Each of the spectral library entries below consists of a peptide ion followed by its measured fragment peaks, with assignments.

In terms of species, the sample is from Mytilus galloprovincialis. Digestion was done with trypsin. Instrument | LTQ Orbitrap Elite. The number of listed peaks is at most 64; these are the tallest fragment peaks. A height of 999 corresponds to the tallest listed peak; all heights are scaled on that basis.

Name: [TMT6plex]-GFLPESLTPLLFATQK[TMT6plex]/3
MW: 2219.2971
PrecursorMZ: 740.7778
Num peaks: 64
120.081 76 imm. F
159.093 24
173.130 42
173.150 26
175.120 26
183.150 294 internal LP-CO
191.119 26 internal FA-CO
199.109 42 internal TP
211.145 284 internal LP
219.115 32 internal FA
227.104 67 internal PE
230.172 264 intact tag
233.167 43 internal FL-CO
253.244 339
253.255 203
255.249 485
255.262 292
257.257 37
261.162 28 internal FL
261.271 24
284.163 44
287.193 51 b1
296.126 106 internal PES-H2O
312.194 24 internal LTP
314.137 51 internal PES
324.230 65 internal PLL
376.278 252 y1
406.268 81 a2
421.736 31
434.262 301 b2
487.310 34 y2-NH3
504.338 181 y2
519.352 177 a3
537.806 25
547.347 999 b3
605.386 303 y3
658.415 37 y4-H2O
676.423 276 y4
745.448 105 a5
773.444 404 b5
805.483 26 y5-H2O
823.493 250 y5
832.480 96 a6
842.467 280 b6-H2O
859.475 25
860.477 409 b6
883.184 24
936.575 123 y6
945.563 99 a7
973.559 131 b7
1030.587 54
1039.734 27
1056.599 181 b8-H2O
1074.605 212 b8
1146.712 89 y8
1223.715 31
1374.036 25
1473.096 29
1489.980 25
1517.748 29
1550.350 25
1553.963 23
1580.241 25
1624.172 26
Reliability: 0.99

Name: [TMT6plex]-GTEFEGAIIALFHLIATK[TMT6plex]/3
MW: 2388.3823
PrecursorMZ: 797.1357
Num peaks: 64
110.071 285 imm. H
152.082 107
223.156 170
230.170 290 intact tag
249.108 95
251.150 170
251.247 220
253.254 288
255.248 184
255.261 319
257.139 144
257.350 95
264.740 93
272.493 98
288.700 98
292.935 101
308.484 96
376.277 213 y1
391.450 109
398.218 98 internal LFH
468.380 103
470.365 112
477.325 102 y2
517.280 126 b3
548.359 461 y3
551.528 124
561.571 179
582.338 174
585.040 107
594.370 124
661.442 492 y4
664.350 133 b4
774.528 197 y5
793.388 130 b5
801.444 127
806.243 121
840.437 122
850.411 456 b6
863.839 120
878.042 150
892.335 143
893.455 191 a7
909.763 118
921.455 999 b7
924.199 122
1000.127 148
1005.420 141
1006.537 211 a8
1034.538 448 b8
1035.527 201
1095.357 132
1200.881 137
1218.645 342 b10
1269.190 140
1332.565 156
1511.548 167
1541.728 173
1571.137 155
1609.095 244
1660.048 251
1760.729 169
1881.801 219
1894.635 258
1993.844 177
Reliability: 0.90

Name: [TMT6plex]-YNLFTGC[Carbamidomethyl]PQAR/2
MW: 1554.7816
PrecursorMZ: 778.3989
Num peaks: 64
115.086 58
120.081 80 imm. F
133.043 73 imm. C(cam)
136.076 40 imm. Y
158.092 53 y1-NH3
173.150 58
175.119 184 y1
186.153 96
188.160 70
198.124 55
226.118 203
228.134 40
230.170 867 intact tag
246.156 35 y2
251.248 484
253.242 451
253.254 999
255.248 430
255.261 360
257.255 510
259.262 481
259.274 227
261.268 493
278.114 34
297.156 90 internal PQA
303.223 51
331.218 97
351.311 32
353.158 40
365.238 120 a1
376.276 45
393.233 114 b1
411.235 34
437.214 67
454.241 201 y4-NH3
471.267 120 y4
479.282 59 a2
490.319 55
494.281 63
507.276 250 b2
592.364 119 a3
595.329 147
603.402 32
620.361 232 b3
688.319 76 y6
694.398 88
739.435 40 a4
761.469 56
767.428 130 b4
789.365 87 y7
793.464 45
860.540 35
868.474 64 b5
925.495 99 b6
936.436 56 y8
1049.519 55 y9
1057.534 112 a7
1085.529 44 b7
1163.563 118 y10
1326.623 41
1397.664 172
1400.674 48
1401.669 229
1555.773 39
Reliability: 0.99

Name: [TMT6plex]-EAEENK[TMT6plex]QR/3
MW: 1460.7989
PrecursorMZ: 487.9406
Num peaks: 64
101.070 40 imm. Q
102.055 138 imm. E
110.071 57
112.087 48 imm. R-NH3
158.092 50 y1-NH3
172.061 40
175.119 363 y1
176.160 65
188.160 88
201.088 73
230.170 877 intact tag
248.181 102
253.242 893
253.254 919
255.248 845
255.261 744
257.255 999
259.262 909
259.274 736
261.269 906
303.178 47 y2
330.271 36
331.218 145 a1
359.213 291 b1
376.275 84
402.256 78 a2
430.250 187 b2
452.267 58 y5++
459.276 58
472.310 48
477.322 48
531.299 71 a3
559.293 285 b3
580.323 37 b6++
616.826 77
643.828 41
645.336 46
660.342 62 a4
688.337 140 b4
749.399 40
774.479 106 y4
802.377 84 b5
819.403 89
820.420 72
893.590 37
903.513 36
946.471 40
1016.595 35
1074.504 50
1103.601 143 y7
1118.374 40
1145.553 112
1147.553 248
1151.573 182
1153.575 153
1154.558 61
1180.781 37
1197.904 36
1297.632 38
1304.677 249
1306.689 168
1307.693 168
1360.447 39
1397.738 47
Reliability: 0.99

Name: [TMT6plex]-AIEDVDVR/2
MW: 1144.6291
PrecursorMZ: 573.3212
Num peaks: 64
101.071 39
102.055 32 imm. E
112.087 58 imm. R-NH3
115.087 38
116.071 62
136.076 60
142.098 44
158.092 91 y1-NH3
175.119 538 y1
188.160 46
197.129 48
199.108 37
200.140 53
214.155 37
215.103 35 internal DV
215.140 34
219.135 59
227.103 94
228.135 35
230.170 351 intact tag
245.125 36
253.242 266
253.254 273
255.261 288
257.160 120 y2-NH3
257.255 277
257.267 290
259.261 298
261.268 368
262.151 100
273.177 45
273.212 97 a1
274.187 999 y2
301.207 148 b1
329.145 39
358.161 70 internal IED
376.276 82
386.297 33 a2
414.291 75 b2
445.741 71
485.260 31
488.283 102 y4
515.340 63 a3
543.332 94 b3
586.377 47
603.308 43 y5
625.329 38
658.361 315 b4
721.300 32
732.350 32 y6
742.245 32
757.658 34
796.472 32
800.464 39
834.295 44
849.318 41
863.986 33
872.052 32
872.456 324 b6
987.508 170
989.514 40
1012.667 36
1040.283 38
1122.481 132
Reliability: 0.99